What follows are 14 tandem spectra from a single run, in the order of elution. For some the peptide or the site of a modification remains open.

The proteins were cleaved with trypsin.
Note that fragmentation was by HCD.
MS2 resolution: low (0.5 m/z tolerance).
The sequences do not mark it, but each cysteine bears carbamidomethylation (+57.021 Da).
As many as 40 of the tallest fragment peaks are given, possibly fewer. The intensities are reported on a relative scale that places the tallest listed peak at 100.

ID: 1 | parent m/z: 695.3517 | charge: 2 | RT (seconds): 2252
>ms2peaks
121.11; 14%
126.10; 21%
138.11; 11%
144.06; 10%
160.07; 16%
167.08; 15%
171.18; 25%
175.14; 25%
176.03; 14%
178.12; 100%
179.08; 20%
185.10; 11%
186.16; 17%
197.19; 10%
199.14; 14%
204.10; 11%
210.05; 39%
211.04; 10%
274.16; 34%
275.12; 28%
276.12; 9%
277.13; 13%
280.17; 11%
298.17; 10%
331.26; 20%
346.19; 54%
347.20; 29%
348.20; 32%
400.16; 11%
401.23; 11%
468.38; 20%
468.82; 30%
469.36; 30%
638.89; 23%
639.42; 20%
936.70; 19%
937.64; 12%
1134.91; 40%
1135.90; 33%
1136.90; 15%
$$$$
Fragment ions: 175.14 y1+ +R; 331.26 y2+ +R; 638.89 y11++; 298.17 b3+ +LPS; 280.17 b3-H2O+
Assignment: LPSLTSSEEDRR
Match probability: 90%
Alternative assignments: -
Precursor error: -0.5 ppm
Intensity explained: 10%
Order taken from the database: P2-S3, L4-D10

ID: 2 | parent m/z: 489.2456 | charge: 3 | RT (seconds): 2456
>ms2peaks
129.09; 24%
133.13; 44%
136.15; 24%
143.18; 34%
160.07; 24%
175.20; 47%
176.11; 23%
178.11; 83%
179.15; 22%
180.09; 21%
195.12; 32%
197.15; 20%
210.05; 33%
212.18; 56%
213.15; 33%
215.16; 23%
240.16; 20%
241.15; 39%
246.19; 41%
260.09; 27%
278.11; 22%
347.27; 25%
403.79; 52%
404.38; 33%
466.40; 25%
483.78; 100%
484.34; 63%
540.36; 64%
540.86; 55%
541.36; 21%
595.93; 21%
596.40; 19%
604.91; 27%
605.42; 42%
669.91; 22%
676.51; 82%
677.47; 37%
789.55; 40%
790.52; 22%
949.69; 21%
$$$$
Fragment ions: 175.20 y1+ +R; 466.40 y3+ +QY; 347.27 y5++ +AR; 483.78 y7++ +CL; 540.36 y8++ +L; 604.91 y9++ +E; 595.93 y9-H2O++; 240.16 b2-H2O+; 403.79 y6++ or y9+++; 136.15 imm. Y
Assignment: QEELCLARQYR
Match probability: 99%
Alternative assignments: -
Precursor error: +0.4 ppm
Intensity explained: 28%
Order taken from the database: Q1-E2, C5-L6, A7-R8, Q9-Y10

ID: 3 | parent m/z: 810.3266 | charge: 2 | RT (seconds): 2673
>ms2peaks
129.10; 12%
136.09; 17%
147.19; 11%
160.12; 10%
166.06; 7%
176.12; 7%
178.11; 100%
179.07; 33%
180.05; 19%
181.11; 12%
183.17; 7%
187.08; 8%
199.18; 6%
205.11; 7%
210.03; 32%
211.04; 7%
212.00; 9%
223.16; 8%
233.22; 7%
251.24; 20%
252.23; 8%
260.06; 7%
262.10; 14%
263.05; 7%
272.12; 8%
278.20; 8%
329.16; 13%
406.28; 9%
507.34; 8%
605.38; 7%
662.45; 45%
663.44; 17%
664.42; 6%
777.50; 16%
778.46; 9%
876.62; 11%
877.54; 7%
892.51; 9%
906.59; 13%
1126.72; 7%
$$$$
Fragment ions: 147.19 y1+ +K; 406.28 y3+ +CV; 605.38 y5+ +AQ; 906.59 y8+ +GED; 1126.72 y10+ +GY; 129.10 y1-H2O+; 272.12 b2-H2O+; 329.16 b3-H2O+; 262.10 a2+; 136.09 imm. Y
Assignment: ECGFGYGEDAQCVK
Match probability: 90%
Alternative assignments: -
Precursor error: -0.3 ppm
Intensity explained: 20%
Order taken from the database: E1-F4, G5-Y6, G7-D9, A10-Q11, C12-V13

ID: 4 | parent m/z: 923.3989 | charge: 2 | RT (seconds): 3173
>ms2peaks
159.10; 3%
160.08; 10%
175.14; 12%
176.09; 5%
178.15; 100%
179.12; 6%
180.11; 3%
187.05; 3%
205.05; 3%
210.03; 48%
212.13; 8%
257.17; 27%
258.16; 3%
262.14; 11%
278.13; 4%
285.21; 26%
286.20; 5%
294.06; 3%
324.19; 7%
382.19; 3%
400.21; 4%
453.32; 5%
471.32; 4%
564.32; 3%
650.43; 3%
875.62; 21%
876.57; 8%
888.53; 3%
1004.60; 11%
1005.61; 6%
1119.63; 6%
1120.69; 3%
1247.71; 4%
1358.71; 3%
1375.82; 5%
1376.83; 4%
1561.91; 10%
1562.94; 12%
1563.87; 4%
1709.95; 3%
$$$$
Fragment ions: 175.14 y1+ +R; 650.43 y5+; 875.62 y7+ +PQ; 1004.60 y8+ +E; 1119.63 y9+ +D; 1247.71 y10+ +Q; 1375.82 y11+ +Q; 1561.91 y12+ +W; 285.21 b2+ +HF; 471.32 b3+ +W; 1358.71 y11-NH3+; 453.32 b3-H2O+; 257.17 a2+; 159.10 imm. W; 876.57 y7+ isotope; 1005.61 y8+ isotope; 1120.69 y9+ isotope; 1376.83 y11+ isotope; 1562.94 y12+ isotope
Assignment: HFWQQDEPQSSWDR
Match probability: 99%
Alternative assignments: -
Precursor error: -1.8 ppm
Intensity explained: 42%
Order taken from the database: H1-F2, P8-Q9, S10-D13

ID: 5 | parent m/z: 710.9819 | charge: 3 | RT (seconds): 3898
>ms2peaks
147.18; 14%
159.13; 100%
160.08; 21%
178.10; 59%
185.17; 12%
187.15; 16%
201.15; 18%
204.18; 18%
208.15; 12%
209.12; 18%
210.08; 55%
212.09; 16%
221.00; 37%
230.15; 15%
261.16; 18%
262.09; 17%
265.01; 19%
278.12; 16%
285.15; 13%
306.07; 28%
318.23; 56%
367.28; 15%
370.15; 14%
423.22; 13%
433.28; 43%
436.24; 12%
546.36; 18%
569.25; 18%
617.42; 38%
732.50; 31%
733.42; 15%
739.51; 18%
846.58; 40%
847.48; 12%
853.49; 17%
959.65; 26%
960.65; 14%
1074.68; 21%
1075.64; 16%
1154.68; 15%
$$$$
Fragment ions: 147.18 y1+ +K; 204.18 y2+ +G; 261.16 y3+ +G; 318.23 y4+ +G; 433.28 y5+ +D; 546.36 y6+ +L; 617.42 y7+ +A; 732.50 y8+ +D; 846.58 y9+ +N; 959.65 y10+ +L; 1074.68 y11+ +D; 187.15 y2-NH3+; 208.15 b2-H2O+; 209.12 b2-NH3+; 739.51 b8-H2O+; 853.49 b9-H2O+; 159.13 imm. W; 733.42 y8+ isotope; 847.48 y9+ isotope; 960.65 y10+ isotope; 1075.64 y11+ isotope
Assignment: QPGTSGNDNWDLNDALDGGGK
Match probability: 99%
Alternative assignments: -
Precursor error: -0.5 ppm
Intensity explained: 57%
Order taken from the database: Q1-W10

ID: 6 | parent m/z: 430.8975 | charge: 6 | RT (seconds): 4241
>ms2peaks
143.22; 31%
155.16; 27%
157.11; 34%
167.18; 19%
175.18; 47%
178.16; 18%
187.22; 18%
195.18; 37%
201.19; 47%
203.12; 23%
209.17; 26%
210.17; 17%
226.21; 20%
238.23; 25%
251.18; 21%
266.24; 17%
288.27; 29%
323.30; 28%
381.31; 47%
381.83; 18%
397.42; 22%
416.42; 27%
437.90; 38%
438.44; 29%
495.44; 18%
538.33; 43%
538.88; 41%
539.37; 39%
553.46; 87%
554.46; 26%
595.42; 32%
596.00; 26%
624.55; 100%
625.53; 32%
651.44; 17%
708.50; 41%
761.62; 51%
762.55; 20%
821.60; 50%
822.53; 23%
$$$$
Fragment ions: 175.18 y1+ +R; 288.27 y2+ +L; 416.42 y3+ +K; 553.46 y4+ +H; 624.55 y5+ +A; 761.62 y6+ +H; 381.31 y6++; 437.90 y7++ +L; 495.44 y8++ +D; 708.50 b7+; 821.60 b8+ +L; 595.42 b12++; 143.22 a2+; 538.88 b11++ or y9++; 554.46 y4+ isotope; 625.53 y5+ isotope; 762.55 y6+ isotope; 822.53 b8+ isotope
Assignment: AVGHLDDLPGTLSDLSDLHAHKLR
Match probability: 99%
Alternative assignments: -
Precursor error: -1.6 ppm
Intensity explained: 56%
Order taken from the database: A1-D7, P9-L12, S13-S16

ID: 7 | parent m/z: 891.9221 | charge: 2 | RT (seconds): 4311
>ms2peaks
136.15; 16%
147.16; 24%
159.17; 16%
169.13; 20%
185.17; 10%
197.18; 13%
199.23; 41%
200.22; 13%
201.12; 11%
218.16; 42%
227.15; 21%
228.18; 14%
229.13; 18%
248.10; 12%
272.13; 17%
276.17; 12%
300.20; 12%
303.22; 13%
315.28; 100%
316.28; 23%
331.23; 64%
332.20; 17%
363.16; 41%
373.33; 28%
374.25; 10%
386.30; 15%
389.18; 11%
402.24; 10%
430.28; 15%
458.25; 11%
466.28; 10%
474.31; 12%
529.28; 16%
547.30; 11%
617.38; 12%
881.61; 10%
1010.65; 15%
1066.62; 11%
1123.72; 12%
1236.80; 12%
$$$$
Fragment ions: 147.16 y1+ +K; 218.16 y2+ +A; 315.28 y3+ +P; 386.30 y4+ +A; 617.38 y6+ +CA; 881.61 y8+ +TY; 1010.65 y9+ +E; 1123.72 y10+ +L; 1236.80 y11+ +L; 248.10 b2+ +SC; 363.16 b3+ +D; 547.30 b5+ +LA; 458.25 b4-H2O+; 529.28 b5-H2O+; 136.15 imm. Y
Assignment: SCDLALLETYCAAPAK
Match probability: 99%
Alternative assignments: -
Precursor error: -1.8 ppm
Intensity explained: 44%
Order taken from the database: S1-C2, L4-A5, T9-Y10, C11-A12

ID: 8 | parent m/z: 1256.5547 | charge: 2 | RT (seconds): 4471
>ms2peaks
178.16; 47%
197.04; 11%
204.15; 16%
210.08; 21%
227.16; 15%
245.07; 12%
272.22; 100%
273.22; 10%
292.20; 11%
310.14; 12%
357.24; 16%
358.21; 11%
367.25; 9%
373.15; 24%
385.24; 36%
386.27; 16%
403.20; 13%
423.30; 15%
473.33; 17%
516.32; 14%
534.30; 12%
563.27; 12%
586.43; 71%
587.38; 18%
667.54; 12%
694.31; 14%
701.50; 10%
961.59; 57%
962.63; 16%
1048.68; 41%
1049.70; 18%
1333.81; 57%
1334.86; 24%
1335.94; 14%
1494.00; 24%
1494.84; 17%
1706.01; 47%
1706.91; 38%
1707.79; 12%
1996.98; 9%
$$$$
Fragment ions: 386.27 y3+ +NPR; 473.33 y4+ +S; 586.43 y5+ +L; 701.50 y6+ +D; 961.59 y8+ +PY; 1048.68 y9+ +S; 1333.81 y12+ +PST; 667.54 y12++; 1706.01 y15+ +PDC; 1996.98 y17+ +MC; 385.24 b4+; 516.32 b5+ +M; 367.25 b4-H2O+; 357.24 a4+; 272.22 y2+ or b3+; 587.38 y5+ isotope; 962.63 y8+ isotope; 1049.70 y9+ isotope; 1334.86 y12+ isotope; 1706.91 y15+ isotope
Assignment: SAIIMMCPDCPSTSPYDLSNPR
Match probability: 99%
Alternative assignments: -
Precursor error: +1.8 ppm
Intensity explained: 66%
Order taken from the database: S1-I4, M6-C7, P8-C10, P11-T13, P15-Y16, N20-R22

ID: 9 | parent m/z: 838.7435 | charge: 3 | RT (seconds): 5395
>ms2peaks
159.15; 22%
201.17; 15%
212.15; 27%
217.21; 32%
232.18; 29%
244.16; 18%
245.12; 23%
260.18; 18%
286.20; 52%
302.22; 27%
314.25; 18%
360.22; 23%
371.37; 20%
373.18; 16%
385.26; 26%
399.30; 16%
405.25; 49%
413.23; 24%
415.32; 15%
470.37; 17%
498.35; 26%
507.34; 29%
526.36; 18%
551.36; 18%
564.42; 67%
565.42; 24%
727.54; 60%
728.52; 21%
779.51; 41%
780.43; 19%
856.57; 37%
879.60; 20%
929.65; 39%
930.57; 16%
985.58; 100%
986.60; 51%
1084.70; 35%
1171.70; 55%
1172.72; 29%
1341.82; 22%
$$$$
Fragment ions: 232.18 y2+ +GR; 360.22 y3+ +Q; 507.34 y4+ +F; 564.42 y5+ +G; 727.54 y6+ +Y; 856.57 y7+ +E; 985.58 y8+ +E; 1084.70 y9+ +V; 1171.70 y10+ +S; 1341.82 y12+ +GL; 286.20 b3+ +IGD; 399.30 b4+ +L; 498.35 b5+ +V; 929.65 b9+; 371.37 a4+; 470.37 a5+; 565.42 y5+ isotope; 728.52 y6+ isotope; 930.57 b9+ isotope; 986.60 y8+ isotope
Assignment: IGDLVSTDQPFGLSVEEYGFQGR
Match probability: 99%
Alternative assignments: -
Precursor error: +0.5 ppm
Intensity explained: 61%
Order taken from the database: I1-D3, S6-Q9, P10-F11, G12-L13, G22-R23

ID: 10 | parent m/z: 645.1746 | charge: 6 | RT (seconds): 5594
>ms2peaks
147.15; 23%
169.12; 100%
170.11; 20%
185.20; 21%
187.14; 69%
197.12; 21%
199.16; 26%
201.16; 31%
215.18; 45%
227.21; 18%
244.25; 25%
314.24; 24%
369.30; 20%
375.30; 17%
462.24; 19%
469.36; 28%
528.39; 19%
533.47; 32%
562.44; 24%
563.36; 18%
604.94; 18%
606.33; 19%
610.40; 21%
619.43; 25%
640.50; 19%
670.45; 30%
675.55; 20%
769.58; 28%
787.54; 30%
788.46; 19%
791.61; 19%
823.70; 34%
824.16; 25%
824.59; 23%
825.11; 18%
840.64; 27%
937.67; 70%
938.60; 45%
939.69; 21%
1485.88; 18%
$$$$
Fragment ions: 147.15 y1+ +K; 375.30 y3+ +LD; 533.47 y5+ +AS; 670.45 y6+ +H; 769.58 y7+ +V; 840.64 y8+ +A; 937.67 y9+ +P; 469.36 y9++; 640.50 y17+++; 215.18 b2+ +VD; 244.25 y2-H2O+; 187.14 a2+; 938.60 y9+ isotope
Assignment: VDPVNFKLLSHSLLVTLACHHPSDFTPAVHASLDK
Match probability: 90%
Alternative assignments: -
Precursor error: +1.4 ppm
Intensity explained: 40%
Order taken from the database: V1-D2, P3-A18, C19-T26, A31-S32, L33-D34

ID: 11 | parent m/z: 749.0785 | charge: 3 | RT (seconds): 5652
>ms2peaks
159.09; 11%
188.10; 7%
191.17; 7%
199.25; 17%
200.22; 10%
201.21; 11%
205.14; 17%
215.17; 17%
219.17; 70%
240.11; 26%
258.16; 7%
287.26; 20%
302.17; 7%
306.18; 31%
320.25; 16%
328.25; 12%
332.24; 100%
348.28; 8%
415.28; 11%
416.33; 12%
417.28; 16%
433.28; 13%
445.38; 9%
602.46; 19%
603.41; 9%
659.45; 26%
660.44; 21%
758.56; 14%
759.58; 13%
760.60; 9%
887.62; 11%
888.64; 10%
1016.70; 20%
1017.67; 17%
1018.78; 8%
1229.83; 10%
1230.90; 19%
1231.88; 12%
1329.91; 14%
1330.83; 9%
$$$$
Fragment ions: 416.33 y4+; 602.46 y6+ +GE; 659.45 y7+ +G; 758.56 y8+ +V; 887.62 y9+ +E; 159.09 b2+ +AS; 258.16 b3+ +V; 1016.70 b10+; 1229.83 b12+ +NV; 215.17 y2-NH3+; 328.25 y3-NH3+; 603.41 y6+ isotope
Assignment: ASVISLFAKVNVEEVGGEALGR
Match probability: 45%
Alternative assignments: ASVLSLFAKVNVEEVGGEALGR - 45%

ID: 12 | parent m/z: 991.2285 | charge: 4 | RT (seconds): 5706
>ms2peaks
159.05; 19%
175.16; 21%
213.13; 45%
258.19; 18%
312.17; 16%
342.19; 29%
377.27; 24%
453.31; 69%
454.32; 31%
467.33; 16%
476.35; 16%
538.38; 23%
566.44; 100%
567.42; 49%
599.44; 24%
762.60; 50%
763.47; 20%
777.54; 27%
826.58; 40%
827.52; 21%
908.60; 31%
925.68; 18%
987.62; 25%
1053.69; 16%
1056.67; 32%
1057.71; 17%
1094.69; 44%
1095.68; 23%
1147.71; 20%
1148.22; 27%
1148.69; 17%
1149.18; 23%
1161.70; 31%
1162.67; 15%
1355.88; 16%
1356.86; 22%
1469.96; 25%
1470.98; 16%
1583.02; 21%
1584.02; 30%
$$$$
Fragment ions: 175.16 y1+ +R; 826.58 y6+; 1056.67 y8+ +DD; 1355.88 y11+ +GNK; 1469.96 y12+ +N; 1583.02 y13+ +L; 1147.71 y19++; 762.60 b7+; 925.68 b8+ +Y; 1053.69 b9+ +Q; 538.38 a5+; 453.31 y3+ or b4+; 566.44 y4+ or b5+; 763.47 b7+ isotope; 827.52 y6+ isotope; 1057.71 y8+ isotope; 1470.98 y12+ isotope
Assignment: VSEHIPVYQQEDDQPDVWTLLNGNKDDFLIYDR
Match probability: 90%
Alternative assignments: -
Precursor error: +1.1 ppm
Intensity explained: 47%
Order taken from the database: V1-V7, Q10-Q14, P15-L20, G23-K25, F28-D32

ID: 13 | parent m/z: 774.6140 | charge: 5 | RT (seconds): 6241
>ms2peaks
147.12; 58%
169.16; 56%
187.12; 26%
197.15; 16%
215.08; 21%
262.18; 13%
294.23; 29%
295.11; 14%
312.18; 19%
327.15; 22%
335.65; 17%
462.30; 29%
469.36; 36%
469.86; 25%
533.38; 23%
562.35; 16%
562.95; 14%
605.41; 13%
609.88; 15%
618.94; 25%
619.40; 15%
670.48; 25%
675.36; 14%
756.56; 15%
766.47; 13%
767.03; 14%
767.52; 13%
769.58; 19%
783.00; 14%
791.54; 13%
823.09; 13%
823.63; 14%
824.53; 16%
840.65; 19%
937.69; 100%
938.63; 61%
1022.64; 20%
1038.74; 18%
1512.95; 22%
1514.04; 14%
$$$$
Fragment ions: 147.12 y1+ +K; 262.18 y2+ +D; 462.30 y4+ +SL; 533.38 y5+ +A; 670.48 y6+ +H; 769.58 y7+ +V; 840.65 y8+ +A; 937.69 y9+ +P; 469.36 y9++; 1038.74 y10+ +T; 756.56 y14++; 215.08 b2+ +VD; 312.18 b3+ +P; 823.63 y8-NH3+; 197.15 b2-H2O+; 294.23 b3-H2O+; 187.12 a2+; 938.63 y9+ isotope
Assignment: VDPVNFKLLSHSLLVTLACHLPNDFTPAVHASLDK
Match probability: 90%
Alternative assignments: -
Precursor error: -0.2 ppm
Intensity explained: 58%
Order taken from the database: V1-D2, V4-L21, P22-F25, S32-L33

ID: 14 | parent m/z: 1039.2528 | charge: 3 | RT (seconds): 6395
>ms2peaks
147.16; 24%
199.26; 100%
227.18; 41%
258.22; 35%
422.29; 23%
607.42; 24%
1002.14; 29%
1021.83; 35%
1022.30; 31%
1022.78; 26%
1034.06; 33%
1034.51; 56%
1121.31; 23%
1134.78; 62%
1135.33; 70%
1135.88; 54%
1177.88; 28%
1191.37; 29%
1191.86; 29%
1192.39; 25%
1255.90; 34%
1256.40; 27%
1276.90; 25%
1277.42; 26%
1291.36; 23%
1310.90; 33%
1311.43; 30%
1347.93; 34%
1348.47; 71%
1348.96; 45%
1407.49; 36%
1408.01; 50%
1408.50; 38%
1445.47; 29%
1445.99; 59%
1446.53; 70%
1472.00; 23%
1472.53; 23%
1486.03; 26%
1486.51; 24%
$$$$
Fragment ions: 147.16 y1+ +K; 422.29 y3+ +FQ; 607.42 y5+ +AN; 1445.47 y26++; 227.18 b2+ +LL; 1021.83 b19++; 1134.78 b21++ +PE; 1191.37 b22++ +L; 1347.93 b25++ +QAN; 199.26 a2+
Assignment: LLGNVLVVVLARRFGGEFTPELQANFQK
Match probability: 90%
Alternative assignments: -
Precursor error: +0.8 ppm
Intensity explained: 27%
Order taken from the database: G3-T19, P20-E21, A24-N25, F26-Q27